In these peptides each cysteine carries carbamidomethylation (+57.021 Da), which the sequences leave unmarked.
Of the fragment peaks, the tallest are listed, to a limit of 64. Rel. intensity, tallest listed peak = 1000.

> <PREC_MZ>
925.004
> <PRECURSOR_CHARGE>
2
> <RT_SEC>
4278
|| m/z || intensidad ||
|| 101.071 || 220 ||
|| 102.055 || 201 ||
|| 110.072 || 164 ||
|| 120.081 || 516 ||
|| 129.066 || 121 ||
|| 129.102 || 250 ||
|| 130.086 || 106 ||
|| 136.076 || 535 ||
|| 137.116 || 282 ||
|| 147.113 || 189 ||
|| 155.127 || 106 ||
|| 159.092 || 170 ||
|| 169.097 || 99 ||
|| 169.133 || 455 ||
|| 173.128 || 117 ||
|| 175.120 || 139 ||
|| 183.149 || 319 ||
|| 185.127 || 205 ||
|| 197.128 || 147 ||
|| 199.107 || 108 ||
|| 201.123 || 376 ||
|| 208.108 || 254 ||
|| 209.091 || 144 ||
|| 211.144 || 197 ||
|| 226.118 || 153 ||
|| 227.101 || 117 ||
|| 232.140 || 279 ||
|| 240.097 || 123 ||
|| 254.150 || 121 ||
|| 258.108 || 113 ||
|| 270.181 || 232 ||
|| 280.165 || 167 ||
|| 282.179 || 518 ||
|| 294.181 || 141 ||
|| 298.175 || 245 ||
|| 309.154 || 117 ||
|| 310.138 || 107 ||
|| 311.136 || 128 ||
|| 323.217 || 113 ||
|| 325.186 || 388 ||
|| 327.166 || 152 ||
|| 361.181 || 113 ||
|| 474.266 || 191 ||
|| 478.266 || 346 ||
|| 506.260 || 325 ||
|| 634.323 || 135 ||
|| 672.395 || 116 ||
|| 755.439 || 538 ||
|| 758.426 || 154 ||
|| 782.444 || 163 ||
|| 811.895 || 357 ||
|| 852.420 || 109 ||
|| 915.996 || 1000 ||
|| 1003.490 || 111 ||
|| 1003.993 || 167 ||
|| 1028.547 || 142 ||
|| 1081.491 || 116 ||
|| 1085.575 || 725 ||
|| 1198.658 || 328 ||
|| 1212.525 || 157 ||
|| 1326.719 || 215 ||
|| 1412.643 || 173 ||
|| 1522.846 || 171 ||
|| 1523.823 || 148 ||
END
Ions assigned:
  175.120 y1 +R
  232.140 y2 +G
  361.181 y3 +E
  474.266 y4 +L
  755.439 y7 +PAI
  1028.547 y9 +CI
  1085.575 y10 +G
  1198.658 y11 +L
  1326.719 y12 +Q
  1522.846 y14 +PV
  226.118 b2 +QP
  327.166 b3 +T
  208.108 b2-H2O
  209.091 b2-NH3
  309.154 b3-H2O
  310.138 b3-NH3
  506.260 b5-NH3
  634.323 b6-NH3
  101.071 a1
  915.996 precursor-H2O(2+)
  280.165 internal TPV-H2O
  282.179 internal IPA
  298.175 internal TPV
  325.186 internal PVQ
  102.055 E immonium
Likeliest peptide: QPTPVQLGCIPAILEGR [0.99]
Monoisotopic mass: 1847.9928 Da
Bond coverage: 11 of 16
Source protein: Probable ATP-dependent RNA helicase DDX49 (DDX49, Q9Y6V7)
Organism: Homo sapiens
Observed mass: 1847.993 Da
Order not fixed by the main ion series: Q1-P2, P4-V5, C9-I10, P11-I13

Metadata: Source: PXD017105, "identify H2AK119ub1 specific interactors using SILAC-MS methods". The sample was obtained from Homo sapiens. Sample details: strain: HEK293T; material: nuclear extract pull-down; extract: mononucleosome pull-down, in-gel digest; bait: H2AK119ub1 mononucleosome and unmodified H2A mononucleosome mixed. Proteins were subjected to digestion with trypsin. Recorded with HCD fragmentation (instrument: Q Exactive).